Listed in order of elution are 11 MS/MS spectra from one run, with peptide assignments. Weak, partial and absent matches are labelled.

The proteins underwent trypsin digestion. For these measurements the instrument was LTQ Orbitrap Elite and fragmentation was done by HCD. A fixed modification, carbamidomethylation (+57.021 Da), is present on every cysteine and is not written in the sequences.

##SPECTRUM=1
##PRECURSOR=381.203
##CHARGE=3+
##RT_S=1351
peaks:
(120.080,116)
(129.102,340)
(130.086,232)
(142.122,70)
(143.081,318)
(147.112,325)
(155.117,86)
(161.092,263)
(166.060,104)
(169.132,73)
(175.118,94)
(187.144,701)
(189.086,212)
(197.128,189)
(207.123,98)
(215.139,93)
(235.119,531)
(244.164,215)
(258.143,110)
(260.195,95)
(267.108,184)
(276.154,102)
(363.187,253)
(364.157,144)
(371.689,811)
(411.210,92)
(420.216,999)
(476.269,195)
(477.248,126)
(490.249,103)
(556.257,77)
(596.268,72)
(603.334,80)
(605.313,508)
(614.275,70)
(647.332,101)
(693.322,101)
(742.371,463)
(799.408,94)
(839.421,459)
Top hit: STIPHEISEK as its M+1 isotope
Assignment confidence: very strong, 99%
Identified fragments: 129.10 -> y1-H2O; 130.09 -> y1-NH3; 147.11 -> y1; 161.09 -> a2; 187.14 -> int. TI-CO; 189.09 -> b2; 197.13 -> int. TI-H2O; 207.12 -> int. PH-CO; 215.14 -> int. TI; 235.12 -> int. PH; 258.14 -> y2-H2O; 267.11 -> int. HE; 276.15 -> y2; 363.19 -> y3; 371.69 -> y6++; 411.21 -> y7-H2O++; 420.22 -> y7++; 476.27 -> y4; 477.25 -> int. IPHE; 605.31 -> y5; 693.32 -> int. PHEISE; 742.37 -> y6; 839.42 -> y7

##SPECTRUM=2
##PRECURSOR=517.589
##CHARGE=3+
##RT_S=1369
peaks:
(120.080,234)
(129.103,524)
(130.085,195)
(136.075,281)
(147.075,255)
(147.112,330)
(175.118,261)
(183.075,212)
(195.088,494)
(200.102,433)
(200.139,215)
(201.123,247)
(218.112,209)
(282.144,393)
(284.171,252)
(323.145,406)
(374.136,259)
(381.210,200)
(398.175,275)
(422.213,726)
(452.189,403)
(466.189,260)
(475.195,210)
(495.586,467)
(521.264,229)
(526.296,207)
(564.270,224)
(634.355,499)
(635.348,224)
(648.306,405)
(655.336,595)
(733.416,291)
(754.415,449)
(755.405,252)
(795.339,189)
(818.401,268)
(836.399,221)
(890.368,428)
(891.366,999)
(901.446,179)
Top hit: GHQVPEM[Oxidation]VEELHK as its M+2 isotope
Assignment confidence: very strong, 99%
Identified fragments: 129.10 -> y1-H2O; 130.09 -> y1-NH3; 147.11 -> y1; 195.09 -> b2; 284.17 -> y2; 323.15 -> b3; 374.14 -> int. PEM[Oxidation]; 398.18 -> b7++; 422.21 -> b4; 495.59 -> precursor-CH4SO+++; 526.30 -> y4; 564.27 -> y9++; 648.31 -> b6; 655.34 -> y5; 754.42 -> y6; 795.34 -> b7; 901.45 -> y7

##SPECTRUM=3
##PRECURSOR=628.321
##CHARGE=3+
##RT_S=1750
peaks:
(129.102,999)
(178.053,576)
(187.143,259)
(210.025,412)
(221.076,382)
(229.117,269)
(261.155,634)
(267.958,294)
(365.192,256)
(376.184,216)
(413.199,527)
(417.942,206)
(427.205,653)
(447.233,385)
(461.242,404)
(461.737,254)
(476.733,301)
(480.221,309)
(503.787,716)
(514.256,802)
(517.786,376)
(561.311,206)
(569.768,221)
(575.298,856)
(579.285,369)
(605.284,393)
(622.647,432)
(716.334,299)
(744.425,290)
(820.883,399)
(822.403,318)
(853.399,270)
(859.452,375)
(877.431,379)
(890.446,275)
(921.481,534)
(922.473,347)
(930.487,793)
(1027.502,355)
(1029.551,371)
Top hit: KLEGCQHVADAIIADGGK as its M+1 isotope
Assignment confidence: very strong, 99%
Identified fragments: 129.10 -> y1-H2O; 261.16 -> y3; 365.19 -> int. QHV; 376.18 -> y4; 427.21 -> b7++; 476.73 -> b8++; 569.77 -> b10++; 575.30 -> y12-NH3++; 605.28 -> b11++; 716.33 -> b6; 744.43 -> y8; 820.88 -> y16++; 853.40 -> b7; 859.45 -> y9; 877.43 -> y17++; 930.49 -> y10; 1029.55 -> y11

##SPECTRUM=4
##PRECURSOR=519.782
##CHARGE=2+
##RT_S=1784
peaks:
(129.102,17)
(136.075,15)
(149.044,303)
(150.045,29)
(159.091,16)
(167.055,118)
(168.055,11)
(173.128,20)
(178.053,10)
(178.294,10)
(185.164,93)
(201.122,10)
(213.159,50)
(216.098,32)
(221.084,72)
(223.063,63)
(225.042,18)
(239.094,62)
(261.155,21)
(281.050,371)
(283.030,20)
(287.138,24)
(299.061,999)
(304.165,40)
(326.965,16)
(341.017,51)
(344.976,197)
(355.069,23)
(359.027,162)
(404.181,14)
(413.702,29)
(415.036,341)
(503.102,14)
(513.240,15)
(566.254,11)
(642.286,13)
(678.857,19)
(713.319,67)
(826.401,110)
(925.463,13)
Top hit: LVIAEHDNK
Assignment confidence: strong, 90%
Identified fragments: 129.10 -> y1-H2O; 185.16 -> a2; 213.16 -> b2; 261.16 -> y2; 413.70 -> y7++; 513.24 -> y4; 642.29 -> y5; 713.32 -> y6; 826.40 -> y7; 925.46 -> y8

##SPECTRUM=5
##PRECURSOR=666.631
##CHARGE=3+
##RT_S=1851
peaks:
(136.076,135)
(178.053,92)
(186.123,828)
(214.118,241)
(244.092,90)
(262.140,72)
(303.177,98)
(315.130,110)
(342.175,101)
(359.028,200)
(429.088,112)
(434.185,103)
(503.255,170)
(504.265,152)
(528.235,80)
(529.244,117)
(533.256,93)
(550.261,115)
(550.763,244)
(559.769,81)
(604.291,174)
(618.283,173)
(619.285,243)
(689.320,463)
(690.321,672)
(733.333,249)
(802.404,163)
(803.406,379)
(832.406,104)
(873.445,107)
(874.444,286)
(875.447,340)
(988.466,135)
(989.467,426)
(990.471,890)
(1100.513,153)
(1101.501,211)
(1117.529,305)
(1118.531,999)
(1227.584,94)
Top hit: YDSAHGTFQGTVEAVGDDK as its M+1 isotope
Assignment confidence: strong, 90%
Identified fragments: 136.08 -> imm(Y); 262.14 -> y2; 434.19 -> y4; 533.26 -> y5; 550.76 -> y11-H2O++; 559.77 -> y11++; 604.29 -> y6; 733.33 -> y7; 832.41 -> y8; 990.47 -> y10; 1100.51 -> y11-H2O; 1101.50 -> y11-NH3; 1118.53 -> y11

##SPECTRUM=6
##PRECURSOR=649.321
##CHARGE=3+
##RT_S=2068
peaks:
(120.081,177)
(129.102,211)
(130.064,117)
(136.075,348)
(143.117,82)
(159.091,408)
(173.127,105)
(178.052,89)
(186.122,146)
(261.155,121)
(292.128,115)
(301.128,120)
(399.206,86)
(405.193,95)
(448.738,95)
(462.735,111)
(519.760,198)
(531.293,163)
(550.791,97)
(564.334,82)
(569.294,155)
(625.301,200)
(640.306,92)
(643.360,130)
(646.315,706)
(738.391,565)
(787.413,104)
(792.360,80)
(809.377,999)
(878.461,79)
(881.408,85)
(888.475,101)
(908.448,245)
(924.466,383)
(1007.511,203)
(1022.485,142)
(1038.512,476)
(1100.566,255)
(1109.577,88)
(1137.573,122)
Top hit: NQRPELWNVYN[Deamidated]GNVNK
Assignment confidence: strong, 95%
Identified fragments: 129.10 -> y1-H2O; 136.08 -> imm(Y); 159.09 -> imm(W); 261.16 -> y2; 301.13 -> int. WN; 399.21 -> b3; 405.19 -> y7++; 462.74 -> b7++; 519.76 -> b8++; 531.29 -> y5; 569.29 -> b9++; 625.30 -> b5; 640.31 -> int. PELWN; 646.32 -> y6; 738.39 -> b6; 792.36 -> y7-NH3; 809.38 -> y7; 908.45 -> y8; 924.47 -> b7; 1022.49 -> y9; 1038.51 -> b8; 1109.58 -> a9; 1137.57 -> b9

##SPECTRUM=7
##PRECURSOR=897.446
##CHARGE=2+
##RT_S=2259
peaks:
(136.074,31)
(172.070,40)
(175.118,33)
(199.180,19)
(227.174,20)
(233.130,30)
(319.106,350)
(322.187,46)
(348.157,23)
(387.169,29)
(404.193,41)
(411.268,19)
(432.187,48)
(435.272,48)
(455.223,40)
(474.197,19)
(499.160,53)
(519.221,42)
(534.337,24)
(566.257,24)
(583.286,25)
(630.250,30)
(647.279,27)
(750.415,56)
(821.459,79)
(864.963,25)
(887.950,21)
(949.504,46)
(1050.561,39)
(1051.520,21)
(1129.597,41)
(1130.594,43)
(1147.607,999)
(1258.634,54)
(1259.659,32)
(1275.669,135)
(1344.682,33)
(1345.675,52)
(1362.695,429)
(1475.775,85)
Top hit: GNM[Oxidation]ISQPNQASEVVFR as its M+1 isotope
Assignment confidence: weak, 55%
Could also be: anything else [weak, 45%]
Identified fragments: 172.07 -> b2; 175.12 -> y1; 319.11 -> b3; 322.19 -> y2; 404.19 -> a4; 432.19 -> b4; 455.22 -> b5-CH4SO; 519.22 -> b5; 630.25 -> b6-NH3; 647.28 -> b6

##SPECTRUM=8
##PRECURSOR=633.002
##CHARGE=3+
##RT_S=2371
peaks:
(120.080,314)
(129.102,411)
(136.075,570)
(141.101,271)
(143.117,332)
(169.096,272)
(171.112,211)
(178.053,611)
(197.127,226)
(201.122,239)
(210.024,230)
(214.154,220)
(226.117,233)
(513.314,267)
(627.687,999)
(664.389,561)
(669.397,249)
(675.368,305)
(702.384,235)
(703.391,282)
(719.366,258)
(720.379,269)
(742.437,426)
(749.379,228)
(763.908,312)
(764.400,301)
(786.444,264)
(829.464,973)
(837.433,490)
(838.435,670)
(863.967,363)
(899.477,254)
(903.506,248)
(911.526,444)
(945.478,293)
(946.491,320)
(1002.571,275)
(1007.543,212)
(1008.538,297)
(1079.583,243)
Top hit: SFKQEVPAGIYEVEIGK as its M+3 isotope
Assignment confidence: weak, 55%
Could also be: anything else [weak, 45%]
Identified fragments: 120.08 -> imm(F); 129.10 -> y1-H2O; 136.08 -> imm(Y); 702.38 -> y13++; 719.37 -> b6; 837.43 -> y7; 838.44 -> y7 iso1; 1007.54 -> y9; 1008.54 -> y9 iso1

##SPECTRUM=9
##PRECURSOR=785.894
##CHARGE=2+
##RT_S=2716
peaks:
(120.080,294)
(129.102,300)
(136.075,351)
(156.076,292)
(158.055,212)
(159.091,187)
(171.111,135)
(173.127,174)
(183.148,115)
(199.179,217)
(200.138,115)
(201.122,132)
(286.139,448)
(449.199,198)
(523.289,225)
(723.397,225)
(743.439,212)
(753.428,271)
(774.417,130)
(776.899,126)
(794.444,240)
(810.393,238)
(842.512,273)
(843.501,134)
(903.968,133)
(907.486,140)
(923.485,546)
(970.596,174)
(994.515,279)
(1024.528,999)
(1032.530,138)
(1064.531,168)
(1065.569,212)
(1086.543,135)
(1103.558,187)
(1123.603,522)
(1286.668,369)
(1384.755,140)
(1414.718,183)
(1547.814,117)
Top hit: FDAELALSVAQYDK as its M+1 isotope
Assignment confidence: weak, 60%
Could also be: anything else [weak, 40%]
Identified fragments: 120.08 -> imm(F); 129.10 -> y1-H2O; 136.08 -> imm(Y); 810.39 -> y7; 923.49 -> y8; 994.52 -> y9

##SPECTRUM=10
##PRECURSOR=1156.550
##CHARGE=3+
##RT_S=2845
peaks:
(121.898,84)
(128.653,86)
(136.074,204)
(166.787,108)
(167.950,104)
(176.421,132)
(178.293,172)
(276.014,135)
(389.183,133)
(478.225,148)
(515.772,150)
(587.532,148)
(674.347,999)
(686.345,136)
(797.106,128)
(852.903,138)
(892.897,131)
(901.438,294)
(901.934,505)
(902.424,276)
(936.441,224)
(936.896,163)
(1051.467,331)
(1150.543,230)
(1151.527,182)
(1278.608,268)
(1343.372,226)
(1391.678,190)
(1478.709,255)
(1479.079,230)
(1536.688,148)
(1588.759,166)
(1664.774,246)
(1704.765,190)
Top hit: KDPQQIISQYGYDAGPPESLQVDFDPVSTDR as its M+2 isotope
Assignment confidence: strong, 85%
Could also be: anything else [very weak, 15%]
Identified fragments: 136.07 -> imm(Y); 478.23 -> y4; 674.35 -> y6; 852.90 -> y15++; 901.44 -> y16++; 901.93 -> y16++ iso1; 936.44 -> y8; 1051.47 -> y9; 1150.54 -> y10; 1278.61 -> y11; 1391.68 -> y12; 1478.71 -> y13; 1588.76 -> b29++; 1664.77 -> b15

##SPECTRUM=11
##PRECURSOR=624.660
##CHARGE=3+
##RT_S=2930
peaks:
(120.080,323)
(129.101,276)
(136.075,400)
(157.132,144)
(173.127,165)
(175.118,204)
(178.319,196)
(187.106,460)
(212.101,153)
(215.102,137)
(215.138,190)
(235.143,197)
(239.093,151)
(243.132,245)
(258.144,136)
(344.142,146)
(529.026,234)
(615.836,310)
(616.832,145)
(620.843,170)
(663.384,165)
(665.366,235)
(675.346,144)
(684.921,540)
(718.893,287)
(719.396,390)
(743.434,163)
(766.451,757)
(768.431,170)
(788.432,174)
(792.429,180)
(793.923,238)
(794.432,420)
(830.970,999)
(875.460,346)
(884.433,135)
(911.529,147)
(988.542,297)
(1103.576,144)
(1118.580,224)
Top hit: N[Deamidated]GIEQVLEISLNEKER
Assignment confidence: strong, 90%
Identified fragments: 175.12 -> y1; 258.14 -> a3; 615.84 -> y10++; 665.37 -> y11++; 675.35 -> y5; 788.43 -> y6; 793.92 -> y13++; 875.46 -> y7; 884.43 -> b8; 988.54 -> y8